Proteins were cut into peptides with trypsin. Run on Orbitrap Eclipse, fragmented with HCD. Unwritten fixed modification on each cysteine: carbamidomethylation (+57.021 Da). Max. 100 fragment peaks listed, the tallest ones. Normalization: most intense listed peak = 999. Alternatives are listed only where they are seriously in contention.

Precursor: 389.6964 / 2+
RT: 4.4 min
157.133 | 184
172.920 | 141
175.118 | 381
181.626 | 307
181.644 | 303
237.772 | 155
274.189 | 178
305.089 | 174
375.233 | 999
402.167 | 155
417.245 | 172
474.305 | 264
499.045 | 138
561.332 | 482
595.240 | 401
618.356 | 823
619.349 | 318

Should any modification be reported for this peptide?
No.

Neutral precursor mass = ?
The value is 777.378 Da, the product of (m/z − 1.00728) and 2.

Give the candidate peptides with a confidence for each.
* CGSVTVR [0.99]

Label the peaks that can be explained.
175.12 -> y1, 274.19 -> y2, 305.09 -> b3, 375.23 -> y3, 474.31 -> y4, 561.33 -> y5, 618.36 -> y6

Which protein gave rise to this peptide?
Small ribosomal subunit protein uS5 (RPS2, P25443), residues 162 to 168.

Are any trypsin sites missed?
Zero.